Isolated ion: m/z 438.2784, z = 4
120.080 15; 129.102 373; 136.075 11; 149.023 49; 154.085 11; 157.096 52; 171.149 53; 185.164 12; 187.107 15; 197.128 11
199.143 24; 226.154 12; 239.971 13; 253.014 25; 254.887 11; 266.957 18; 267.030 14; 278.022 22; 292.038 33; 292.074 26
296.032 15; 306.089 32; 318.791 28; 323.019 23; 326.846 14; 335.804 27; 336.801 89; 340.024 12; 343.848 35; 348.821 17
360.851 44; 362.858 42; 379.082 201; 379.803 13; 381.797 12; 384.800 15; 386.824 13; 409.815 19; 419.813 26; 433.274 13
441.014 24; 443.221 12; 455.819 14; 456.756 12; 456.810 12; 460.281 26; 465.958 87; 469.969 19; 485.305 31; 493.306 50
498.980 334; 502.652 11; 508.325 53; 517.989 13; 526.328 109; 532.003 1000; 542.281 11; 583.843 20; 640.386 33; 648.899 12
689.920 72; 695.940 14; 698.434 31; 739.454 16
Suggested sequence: GVVVVIKRRSGQRKPA 90%
Calculated monoisotopic mass: 1749.0850 Da | Precursor error: -0.3 ppm | Intensity explained: 61% | Bonds covered: 5 of 15 | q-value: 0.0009 | Protein match: Large ribosomal subunit protein eL28 (RPL28, P46779) | Location: 59-74 | Organism: Homo sapiens | Order taken from the database: G1-V2, I6-K14, P15-A16
Explained peaks:
* 129.102 = a2
* 157.096 = b2
* 171.149 = internal VV-CO
* 187.107 = y2
* 199.143 = internal VV
* 226.154 = internal KP
* 465.958 = y12+++
* 498.980 = y13+++
* 532.003 = y14+++
* 583.843 = y10-NH3++
* 640.386 = y11-NH3++
* 648.899 = y11++
* 689.920 = y12-NH3++
* 698.434 = y12++
* 739.454 = y13-NH3++

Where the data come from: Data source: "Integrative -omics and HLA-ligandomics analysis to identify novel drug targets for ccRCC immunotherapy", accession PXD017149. This one is from Homo sapiens. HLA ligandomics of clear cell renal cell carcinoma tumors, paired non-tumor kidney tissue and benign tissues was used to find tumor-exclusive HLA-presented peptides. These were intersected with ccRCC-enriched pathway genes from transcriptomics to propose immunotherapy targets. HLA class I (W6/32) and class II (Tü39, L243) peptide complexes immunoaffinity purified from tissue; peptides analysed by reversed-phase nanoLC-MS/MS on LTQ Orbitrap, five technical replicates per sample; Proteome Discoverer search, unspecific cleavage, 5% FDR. Sample details: material: tumor tissue; clinical group: clear cell renal cell carcinoma; extract: HLA class II peptides (Tü39 and L243 immunoprecipitation). The analysis was done without digesting the sample with a protease. Tandem mass spectra were obtained on LTQ Orbitrap by means of HCD fragmentation.